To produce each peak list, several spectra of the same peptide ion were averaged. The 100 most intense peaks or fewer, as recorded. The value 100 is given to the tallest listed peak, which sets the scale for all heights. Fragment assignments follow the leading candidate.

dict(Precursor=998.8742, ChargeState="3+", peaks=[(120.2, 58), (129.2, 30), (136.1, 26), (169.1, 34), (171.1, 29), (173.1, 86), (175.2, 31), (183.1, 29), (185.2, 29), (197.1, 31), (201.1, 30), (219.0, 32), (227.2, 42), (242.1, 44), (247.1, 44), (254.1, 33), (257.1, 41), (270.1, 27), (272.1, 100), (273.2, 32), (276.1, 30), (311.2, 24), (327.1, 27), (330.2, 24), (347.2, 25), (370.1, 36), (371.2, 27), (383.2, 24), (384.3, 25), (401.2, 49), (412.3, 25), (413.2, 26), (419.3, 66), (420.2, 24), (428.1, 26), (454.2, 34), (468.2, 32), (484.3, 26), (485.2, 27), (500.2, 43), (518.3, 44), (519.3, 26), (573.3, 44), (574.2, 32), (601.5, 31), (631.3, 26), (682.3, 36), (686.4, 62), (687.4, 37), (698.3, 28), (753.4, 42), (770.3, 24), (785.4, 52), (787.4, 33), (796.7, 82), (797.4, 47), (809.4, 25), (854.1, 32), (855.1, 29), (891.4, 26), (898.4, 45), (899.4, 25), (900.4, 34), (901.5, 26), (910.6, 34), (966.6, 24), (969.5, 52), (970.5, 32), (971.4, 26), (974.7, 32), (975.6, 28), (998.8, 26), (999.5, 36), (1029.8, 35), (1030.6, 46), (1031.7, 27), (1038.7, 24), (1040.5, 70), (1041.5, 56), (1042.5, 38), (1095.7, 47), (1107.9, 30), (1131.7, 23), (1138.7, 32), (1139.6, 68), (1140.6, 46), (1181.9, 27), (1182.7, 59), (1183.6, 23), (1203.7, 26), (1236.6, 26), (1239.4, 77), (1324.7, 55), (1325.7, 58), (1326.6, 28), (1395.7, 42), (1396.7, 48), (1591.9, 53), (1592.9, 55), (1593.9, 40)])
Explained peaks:
| m/z | ion |
|---|---|
| 175.2 | y1+ |
| 276.1 | y2+ |
| 413.2 | y3+ |
| 573.3 | y4+ |
| 686.4 | y5+ |
| 785.4 | y6+ |
| 898.4 | y7+ |
| 969.5 | y8+ |
| 485.2 | y8++ |
| 1040.5 | y9+ |
| 1139.6 | y10+ |
| 1324.7 | y12+ |
| 1395.7 | y13+ |
| 698.3 | y13++ |
| 1591.9 | y15+ |
| 796.7 | y15++ |
| 854.1 | y16++ |
| 910.6 | y17++ |
| 974.7 | y18++ |
| 1095.7 | y20++ |
| 1182.7 | y22++ |
| 1239.4 | y23++ |
| 173.1 | b2+ |
| 272.1 | b3+ |
| 419.3 | b4+ |
| 518.3 | b5+ |
| 631.3 | b6+ |
| 254.1 | b3-H2O+ |
| 401.2 | b4-H2O+ |
| 500.2 | b5-H2O+ |
| 787.4 | b8-H2O+ or y15-H2O++ |
| 120.2 | Imm-F |
| 420.2 | b4+ 13C |
| 899.4 | y7+ 13C |
| 970.5 | y8+ 13C |
| 1041.5 | y9+ 13C |
| 1140.6 | y10+ 13C |
| 1592.9 | y15+ 13C |
ID: TAVFVLSSLQ[Deamidated]QIDPVAGQVAALVLC[Carbamidomethyl]HTR
Reliability: 0.60
Next best: TAVFVLSSLQQ[Deamidated]IDPVAGQVAALVLC[Carbamidomethyl]HTR - 0.35
Too few site-determining ions to place the modification firmly.

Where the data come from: The sample comes from Zea mays. Fragmented by HCD. Fragments were measured at unit resolution, so match them within 0.5 m/z.